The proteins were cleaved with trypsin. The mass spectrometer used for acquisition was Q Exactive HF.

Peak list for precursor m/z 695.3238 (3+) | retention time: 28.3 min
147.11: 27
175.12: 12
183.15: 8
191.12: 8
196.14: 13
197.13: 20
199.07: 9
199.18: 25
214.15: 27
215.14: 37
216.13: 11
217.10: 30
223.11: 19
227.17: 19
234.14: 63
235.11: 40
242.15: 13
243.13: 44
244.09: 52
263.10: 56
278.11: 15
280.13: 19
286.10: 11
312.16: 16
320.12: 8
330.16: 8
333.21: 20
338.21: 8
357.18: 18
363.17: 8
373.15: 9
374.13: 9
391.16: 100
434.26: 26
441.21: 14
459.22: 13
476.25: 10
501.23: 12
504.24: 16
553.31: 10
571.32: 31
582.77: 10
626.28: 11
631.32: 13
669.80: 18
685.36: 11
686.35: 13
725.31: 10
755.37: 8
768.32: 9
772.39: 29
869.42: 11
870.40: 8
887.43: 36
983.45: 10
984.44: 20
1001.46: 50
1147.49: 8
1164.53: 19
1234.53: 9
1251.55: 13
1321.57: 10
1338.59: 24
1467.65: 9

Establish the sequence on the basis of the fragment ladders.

The precursor at m/z 695.3238 with charge 3+ has a neutral mass of 2082.950 Da.

We read the y series from the C-terminus, starting from water plus a proton (19.018):
y1 147.11: +128.09 = K
y2 234.14: +87.03 = S
y3 333.21: +99.07 = V
y4 434.26: +101.05 = T
y5 571.32: +137.06 = H
y6 685.36: +114.04 = N
y7 772.39: +87.03 = S
y8 887.43: +115.04 = a mass that would fit D
y9 1001.46: +114.03 = N
y10 1164.53: +163.07 = Y
y11 1251.55: +87.02 = S
y12 1338.59: +87.04 = S
y13 1467.65: +129.06 = E
Last y ion to whole peptide (MH+): 616.31 = an unresolved gap

We read the b series from the N-terminus, starting from a proton (1.007):
b2 263.10: +262.09 = possibly D + F, or M + M (order not shown)
b3 391.16: +128.06 = Q
b4 504.24: +113.08 = L/I

b 504.24 plus y 1467.65 differs from the neutral mass plus two protons by 113.07 = L/I

From these steps alone: <gap 262.09>QLLESSYN<gap 115.04>SNHTVSK. Mass does not tell L from I, so L stands for either.

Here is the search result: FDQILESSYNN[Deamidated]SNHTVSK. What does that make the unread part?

FD accounts for the 262.09 gap (calc. 262.095).
N[Deamidated] accounts for the 115.04 gap (calc. 115.027).
Total: 2082.949 Da calculated, 2082.950 Da from the precursor.

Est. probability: 95%
What each peak is: 147.11 [y1] | 234.14 [y2] | 333.21 [y3] | 434.26 [y4] | 571.32 [y5] | 685.36 [y6] | 772.39 [y7] | 887.43 [y8] | 1001.46 [y9] | 501.23 [y9++] | 1164.53 [y10] | 582.77 [y10++] | 1251.55 [y11] | 626.28 [y11++] | 1338.59 [y12] | 669.80 [y12++] | 1467.65 [y13] | 263.10 [b2] | 391.16 [b3] | 504.24 [b4] | 216.13 [y2-H2O] | 553.31 [y5-H2O] | 755.37 [y7-NH3] | 869.42 [y8-H2O] | 983.45 [y9-H2O] | 984.44 [y9-NH3] | 1147.49 [y10-NH3] | 1234.53 [y11-NH3] | 1321.57 [y12-NH3] | 725.31 [y13-H2O++] | 373.15 [b3-H2O] | 374.13 [b3-NH3] | 235.11 [a2] | 363.17 [a3] | 476.25 [a4] | 199.18 [internal IL-CO] | 214.15 [internal QI-CO] | 215.14 [internal LE-CO] | 227.17 [internal IL] | 242.15 [internal QI] | 243.13 [internal LE] | 244.09 [internal DQ] | 278.11 [internal YN] | 312.16 [internal LES-H2O] | 330.16 [internal LES] | 357.18 [internal DQI]